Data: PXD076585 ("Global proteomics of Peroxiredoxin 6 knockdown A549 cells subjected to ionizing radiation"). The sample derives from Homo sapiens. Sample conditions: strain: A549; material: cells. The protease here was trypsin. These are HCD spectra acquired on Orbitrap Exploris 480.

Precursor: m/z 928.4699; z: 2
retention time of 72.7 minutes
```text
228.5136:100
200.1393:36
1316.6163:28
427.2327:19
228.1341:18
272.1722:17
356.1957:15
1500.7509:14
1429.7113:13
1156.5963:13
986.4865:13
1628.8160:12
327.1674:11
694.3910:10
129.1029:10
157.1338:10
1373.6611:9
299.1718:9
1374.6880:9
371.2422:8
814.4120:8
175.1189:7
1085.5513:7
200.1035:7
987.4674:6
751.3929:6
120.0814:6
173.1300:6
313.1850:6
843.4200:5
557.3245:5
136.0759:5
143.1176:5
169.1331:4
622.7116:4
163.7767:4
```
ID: (cam)-AVQALC(cam)AVYEHWVPR
ID confidence: more likely than not, 70%
Precursor neutral mass: 1854.925 Da
Labelled peaks: 136.0759 [imm(Y)], 175.1189 [y1], 200.1035 [int(QA)], 200.1393 [a2], 228.1341 [b2], 272.1722 [y2], 299.1718 [int(VQA)], 356.1957 [b3], 371.2422 [y3], 427.2327 [b4], 557.3245 [y4], 694.3910 [y5], 986.4865 [y7], 1085.5513 [y8], 1156.5963 [y9], 1316.6163 [y10], 1429.7113 [y11], 1500.7509 [y12], 1628.8160 [y13]